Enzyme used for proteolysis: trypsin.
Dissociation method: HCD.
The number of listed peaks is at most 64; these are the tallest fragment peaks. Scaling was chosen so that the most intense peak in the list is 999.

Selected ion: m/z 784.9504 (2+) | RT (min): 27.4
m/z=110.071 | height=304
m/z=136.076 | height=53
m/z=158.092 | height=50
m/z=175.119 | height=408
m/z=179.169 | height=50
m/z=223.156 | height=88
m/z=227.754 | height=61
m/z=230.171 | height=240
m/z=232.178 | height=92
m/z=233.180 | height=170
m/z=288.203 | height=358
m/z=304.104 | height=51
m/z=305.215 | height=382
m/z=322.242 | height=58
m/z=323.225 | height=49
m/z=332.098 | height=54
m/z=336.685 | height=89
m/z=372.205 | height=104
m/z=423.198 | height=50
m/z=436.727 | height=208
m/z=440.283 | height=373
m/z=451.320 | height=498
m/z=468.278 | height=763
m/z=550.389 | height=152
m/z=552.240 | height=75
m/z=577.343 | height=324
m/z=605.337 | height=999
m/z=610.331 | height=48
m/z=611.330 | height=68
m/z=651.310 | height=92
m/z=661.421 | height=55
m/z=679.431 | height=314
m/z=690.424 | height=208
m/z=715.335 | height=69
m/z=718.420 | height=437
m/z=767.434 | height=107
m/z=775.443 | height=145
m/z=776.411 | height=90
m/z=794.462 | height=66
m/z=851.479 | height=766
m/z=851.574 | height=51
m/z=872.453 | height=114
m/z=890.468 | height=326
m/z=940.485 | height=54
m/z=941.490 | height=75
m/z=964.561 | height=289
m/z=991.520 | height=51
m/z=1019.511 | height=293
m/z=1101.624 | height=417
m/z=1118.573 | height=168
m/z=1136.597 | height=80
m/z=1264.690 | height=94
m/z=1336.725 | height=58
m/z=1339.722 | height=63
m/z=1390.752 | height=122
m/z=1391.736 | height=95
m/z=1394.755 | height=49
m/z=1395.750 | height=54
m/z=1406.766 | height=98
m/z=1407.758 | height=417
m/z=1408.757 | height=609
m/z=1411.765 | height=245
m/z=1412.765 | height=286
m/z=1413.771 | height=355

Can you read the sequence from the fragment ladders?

The precursor at m/z 784.9504, charge 2+, has a neutral mass of 1567.886 Da.

Take water plus a proton (19.018) as the start and read the y series from the C-terminus:
y1 451.320: +432.302 = K(+304.21)
y2 550.389: +99.069 = V
y3 679.431: +129.042 = E
y4 794.462: +115.031 = D
y5 851.479: +57.017 = G
y6 964.561: +113.082 = L/I
y7 1101.624: +137.063 = H
From the final y ion to the whole peptide (MH+): 467.27 = Y with the terminal +304.21

Starting from a proton (1.007), the b series reads from the N-terminus:
b1 468.278: +467.271 = Y with the terminal +304.21
b2 605.337: +137.059 = H
b3 718.420: +113.083 = L/I
b4 775.443: +57.023 = G
b5 890.468: +115.025 = D
b6 1019.511: +129.043 = E
b7 1118.573: +99.062 = V
Step from the final b ion to the whole peptide (MH+ - H2O): 432.31 = K(+304.21)

The matched peptide reads [TMTpro]-YHIGDEVK[TMTpro] and has a calculated mass of 1567.886 Da. Caveat: nothing in these steps tells L from I.

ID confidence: 99%
Ions assigned:
* 451.320 = y1
* 550.389 = y2
* 679.431 = y3
* 794.462 = y4
* 851.479 = y5
* 964.561 = y6
* 1101.624 = y7
* 468.278 = b1
* 605.337 = b2
* 718.420 = b3
* 775.443 = b4
* 890.468 = b5
* 1019.511 = b6
* 1118.573 = b7
* 661.421 = y3-H2O
* 872.453 = b5-H2O
* 440.283 = a1
* 577.343 = a2
* 690.424 = a3
* 991.520 = a6
* 423.198 = int. HIGD
* 110.071 = immonium H
* 136.076 = immonium Y
* 305.215 = cleaved tag